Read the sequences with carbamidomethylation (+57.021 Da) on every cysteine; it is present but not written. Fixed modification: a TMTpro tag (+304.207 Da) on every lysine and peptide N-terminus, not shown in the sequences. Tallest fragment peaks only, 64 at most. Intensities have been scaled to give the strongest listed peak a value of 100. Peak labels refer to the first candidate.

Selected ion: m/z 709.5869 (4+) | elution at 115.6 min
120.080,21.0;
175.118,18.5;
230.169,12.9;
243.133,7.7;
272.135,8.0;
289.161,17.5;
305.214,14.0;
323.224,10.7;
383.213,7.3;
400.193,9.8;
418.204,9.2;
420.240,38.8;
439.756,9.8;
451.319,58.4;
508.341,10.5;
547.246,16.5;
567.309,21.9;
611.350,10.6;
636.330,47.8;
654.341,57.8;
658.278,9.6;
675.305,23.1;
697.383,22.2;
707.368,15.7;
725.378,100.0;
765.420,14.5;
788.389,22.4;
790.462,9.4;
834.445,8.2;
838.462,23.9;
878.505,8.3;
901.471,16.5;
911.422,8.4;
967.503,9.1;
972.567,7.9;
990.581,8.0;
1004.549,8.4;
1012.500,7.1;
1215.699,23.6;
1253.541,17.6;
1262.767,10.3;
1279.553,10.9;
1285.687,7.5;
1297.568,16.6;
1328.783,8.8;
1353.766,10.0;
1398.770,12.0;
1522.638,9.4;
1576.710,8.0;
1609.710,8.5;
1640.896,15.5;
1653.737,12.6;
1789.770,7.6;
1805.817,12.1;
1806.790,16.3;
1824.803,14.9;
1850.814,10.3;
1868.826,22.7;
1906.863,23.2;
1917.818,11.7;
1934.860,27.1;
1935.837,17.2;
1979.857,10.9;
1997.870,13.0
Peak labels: 175.118: y1 +R, 289.161: y2 +N, 418.204: y3 +E, 547.246: y4 +E, 675.305: y5 +Q, 788.389: y6 +L, 901.471: y7 +L, 1653.737: y13, 1868.826: y15 +SQ, 1997.870: y16 +E, 420.240: b1 +D, 567.309: b2 +F, 654.341: b3 +S, 725.378: b4 +A, 838.462: b5 +L, 967.503: b6 +E, 1576.710: b11, 1805.817: b13 +TQ, 1934.860: b14 +E, 272.135: y2-NH3, 400.193: y3-H2O, 658.278: y5-NH3, 1012.500: y8-H2O, 1522.638: y12-H2O, 1850.814: y15-H2O, 1979.857: y16-H2O, 636.330: b3-H2O, 707.368: b4-H2O, 1917.818: b14-NH3, 697.383: a4, 1906.863: a14, 243.133: internal-LE, 120.080: F immonium, 305.214: whole tag
Rank 1: DFSALESQLQDTQELLQEENR with a calcium ion in place of two protons (+37.947 Da); the site is not settled
Conf.: 90%
Neutral mass: 2834.318 Da

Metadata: Sample from Mus musculus. Recorded for this sample: material: chondrocytes; extract: total protein (unenriched); fraction: 05. The peptides result from digestion with trypsin. Acquired on Orbitrap Fusion Lumos.